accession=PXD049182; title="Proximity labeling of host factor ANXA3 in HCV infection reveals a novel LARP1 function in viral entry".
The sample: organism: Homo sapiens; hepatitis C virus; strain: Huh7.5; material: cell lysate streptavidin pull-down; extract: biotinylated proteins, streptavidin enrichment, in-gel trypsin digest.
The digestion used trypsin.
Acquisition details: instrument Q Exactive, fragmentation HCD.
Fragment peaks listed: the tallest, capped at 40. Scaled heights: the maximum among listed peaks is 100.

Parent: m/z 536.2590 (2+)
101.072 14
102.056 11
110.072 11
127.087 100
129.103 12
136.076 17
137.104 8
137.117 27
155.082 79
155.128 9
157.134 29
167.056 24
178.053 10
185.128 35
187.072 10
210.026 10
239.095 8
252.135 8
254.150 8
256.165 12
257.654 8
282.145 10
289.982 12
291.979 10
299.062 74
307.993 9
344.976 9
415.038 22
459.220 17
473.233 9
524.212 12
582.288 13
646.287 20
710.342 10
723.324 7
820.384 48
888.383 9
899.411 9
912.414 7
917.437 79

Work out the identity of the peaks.
a2: 127.087
immonium Y: 136.076
b2: 155.082
y1: 185.128
b3: 252.135
y2-H2O: 254.150
internal PPS: 282.145
y9++: 459.220
y5: 473.233
y7: 723.324
y8: 820.384
y9-H2O: 899.411
y9: 917.437

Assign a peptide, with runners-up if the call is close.
* GPPPSYGGSSR[+10.0083]: 99%

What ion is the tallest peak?
The signal at m/z 127.087 is annotated a2: the first 2 residues (GP), charge 1+, minus CO.

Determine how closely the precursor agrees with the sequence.
From the calculated m/z, 536.2583, an error of +1.3 ppm follows.

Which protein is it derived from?
RNA-binding motif protein, X chromosome (RBMX, P38159, Homo sapiens), residues 299 to 309; number of other genes with the same peptide: 1.